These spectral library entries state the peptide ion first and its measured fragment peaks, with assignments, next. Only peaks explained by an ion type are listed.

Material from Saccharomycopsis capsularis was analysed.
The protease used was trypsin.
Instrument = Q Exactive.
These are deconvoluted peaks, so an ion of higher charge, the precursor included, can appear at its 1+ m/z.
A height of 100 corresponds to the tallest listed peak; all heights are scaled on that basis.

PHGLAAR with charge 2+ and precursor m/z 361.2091
110.071;71 [imm(H)]
112.087;3 [imm(R-NH3)]
158.092;7 [y1-NH3]
171.112;3 [int. GL]
175.118;24 [y1]
195.087;10 [int. HG]
207.123;13 [a2]
217.108;4 [b2-H2O]
229.129;5 [y2-NH3]
235.118;35 [b2]
242.149;5 [int. GLA]
300.167;4 [y3-NH3]
317.191;5 [y3]
352.201;4 [precursor-H2O^2]
379.210;2 [int. HGLA]
430.276;11 [y4]
487.297;96 [y5]
624.355;100 [y6]
Est. probability: 0.99